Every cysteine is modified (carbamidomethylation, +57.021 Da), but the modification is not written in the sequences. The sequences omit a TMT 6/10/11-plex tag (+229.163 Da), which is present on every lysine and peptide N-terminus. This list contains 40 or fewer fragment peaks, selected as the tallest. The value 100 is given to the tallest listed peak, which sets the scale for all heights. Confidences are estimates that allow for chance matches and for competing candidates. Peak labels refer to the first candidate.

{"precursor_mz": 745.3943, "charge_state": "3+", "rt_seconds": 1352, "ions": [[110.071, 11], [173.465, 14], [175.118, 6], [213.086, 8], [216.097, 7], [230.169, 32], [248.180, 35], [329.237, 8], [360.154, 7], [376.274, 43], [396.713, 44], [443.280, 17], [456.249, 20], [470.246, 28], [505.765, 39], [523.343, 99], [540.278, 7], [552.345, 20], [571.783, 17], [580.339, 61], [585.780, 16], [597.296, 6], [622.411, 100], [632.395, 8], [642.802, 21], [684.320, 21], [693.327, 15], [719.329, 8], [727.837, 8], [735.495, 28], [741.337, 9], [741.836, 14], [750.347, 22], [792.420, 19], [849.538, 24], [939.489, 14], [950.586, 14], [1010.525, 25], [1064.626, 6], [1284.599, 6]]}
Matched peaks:
y1	376.27
y2	523.34
y3	622.41
y4	735.50
y5	849.54
y6	950.59
y7	1064.63
b1	329.24
b2	443.28
b3	580.34
b5	792.42
b5²⁺	396.71
b6	939.49
b6²⁺	470.25
b7	1010.53
b7²⁺	505.77
b8²⁺	585.78
b9	1284.60
b9²⁺	642.80
b10²⁺	693.33
b11²⁺	750.35
b10-H2O²⁺	684.32
b11-H2O²⁺	741.34
b11-NH3²⁺	741.84
a3	552.35
int(PD)	213.09
int(NT)	216.10
int(PDF)	360.15
imm. H	110.07
whole tag	230.17
Candidate: VNHPDFACNTNIVFK
P(correct): 0.99
Formula: C95[13C]8H158N24[15N]2O27S; Cleavages seen: 13 of 14; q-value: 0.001; Protein: lytic cellulose monooxygenase (C4-dehydrogenating) (CTHT_0000930, G0RYX6); Neutral mass: 2233.161 Da; Peptide ends: one end was not made by the enzyme; Stretches of unproven order: P4-D5

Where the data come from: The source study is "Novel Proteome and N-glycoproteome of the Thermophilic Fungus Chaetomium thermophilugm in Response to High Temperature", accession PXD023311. Material from Thermochaetoides thermophila was analysed. Experimental condition: strain: CGMCC 3.17990; material: mycelium; medium: CCM medium; time: 3 days growth; temperature: 30, 50 and 55 °C mixed in one TMT set; fraction: 14. Protein cleavage by trypsin. Acquisition details: instrument Q Exactive Plus, fragmentation HCD.